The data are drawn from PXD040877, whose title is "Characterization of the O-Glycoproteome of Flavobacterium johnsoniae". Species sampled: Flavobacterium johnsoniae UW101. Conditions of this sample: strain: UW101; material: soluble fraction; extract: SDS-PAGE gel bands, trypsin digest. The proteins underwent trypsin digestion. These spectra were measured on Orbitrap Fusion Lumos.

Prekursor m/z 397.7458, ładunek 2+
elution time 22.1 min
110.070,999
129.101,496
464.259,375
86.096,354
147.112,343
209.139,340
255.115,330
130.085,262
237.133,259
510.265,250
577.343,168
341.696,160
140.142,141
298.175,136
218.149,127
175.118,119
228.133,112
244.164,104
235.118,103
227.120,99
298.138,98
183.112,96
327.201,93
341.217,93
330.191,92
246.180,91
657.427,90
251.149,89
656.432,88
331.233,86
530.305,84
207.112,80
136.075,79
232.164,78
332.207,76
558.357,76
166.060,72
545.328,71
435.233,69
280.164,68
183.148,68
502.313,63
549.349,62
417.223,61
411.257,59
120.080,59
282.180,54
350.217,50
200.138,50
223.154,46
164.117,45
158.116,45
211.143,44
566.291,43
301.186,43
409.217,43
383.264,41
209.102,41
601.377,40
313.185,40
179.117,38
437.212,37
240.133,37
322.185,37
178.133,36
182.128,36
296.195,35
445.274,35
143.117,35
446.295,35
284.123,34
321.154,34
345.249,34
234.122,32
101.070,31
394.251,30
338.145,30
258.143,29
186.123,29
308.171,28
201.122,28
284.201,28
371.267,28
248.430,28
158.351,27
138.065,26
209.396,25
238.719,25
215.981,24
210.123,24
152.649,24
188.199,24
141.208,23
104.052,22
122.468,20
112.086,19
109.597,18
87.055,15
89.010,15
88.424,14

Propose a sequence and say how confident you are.
HVLNLAK
Estimated confidence: 0.98

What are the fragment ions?
110.070 immonium H, 129.101 y1-18, 464.259 b4, 86.096 immonium L/I, 147.112 y1, 209.139 a2, 130.085 y1-17, 237.133 b2, 577.343 b5, 218.149 y2, 228.133 int. LN, 327.201 int. VLN, 341.217 int. LNL, 657.427 y6, 331.233 y3, 332.207 b3-18, 558.357 y5, 549.349 a5, 350.217 b3, 200.138 y2-18, 445.274 y4, 201.122 y2-17, 87.055 immonium N

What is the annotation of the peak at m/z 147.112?
Peak m/z 147.112 -> y1: the last residue (K), charge 1+.

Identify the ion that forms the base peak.
Peak m/z 110.070 -> immonium H: the immonium ion of histidine.

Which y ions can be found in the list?
y1, y2, y3, y4, y5 and y6.

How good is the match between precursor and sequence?
Theoretical m/z 397.7478; mass error -5.0 ppm.